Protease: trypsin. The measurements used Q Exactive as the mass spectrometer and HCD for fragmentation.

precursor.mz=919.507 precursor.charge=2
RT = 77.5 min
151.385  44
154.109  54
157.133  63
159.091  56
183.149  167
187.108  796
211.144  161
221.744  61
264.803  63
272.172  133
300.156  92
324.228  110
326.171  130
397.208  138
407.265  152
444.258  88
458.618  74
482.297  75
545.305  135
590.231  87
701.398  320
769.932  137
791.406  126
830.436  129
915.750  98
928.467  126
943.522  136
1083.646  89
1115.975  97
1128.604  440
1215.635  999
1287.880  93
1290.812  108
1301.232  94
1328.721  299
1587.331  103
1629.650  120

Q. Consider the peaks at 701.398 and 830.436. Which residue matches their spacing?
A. The interval measures 129.038 and matches glutamate (E), residue mass 129.043.

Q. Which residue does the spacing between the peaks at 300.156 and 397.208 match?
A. The peaks are 97.052 apart, matching proline (P) with residue mass 97.053.

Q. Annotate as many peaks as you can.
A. y2 (272.172), y4 (444.258), y5 (545.305), y7 (701.398), y8 (830.436), y9 (943.522), y11 (1128.604), y12 (1215.635), y13 (1328.721), y15++ (769.932), b3 (300.156), b4 (397.208), a2 (157.133), int. PL-CO (183.149), int. PL (211.144), int. PLL (324.228), int. IDP (326.171)

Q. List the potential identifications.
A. AIDPLLSGQLEGVTTAPR
Reliability: 99%

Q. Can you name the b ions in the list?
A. b3 and b4.

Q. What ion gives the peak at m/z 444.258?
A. The m/z 444.258 peak is y4, meaning the last 4 residues (TAPR), charge 1+.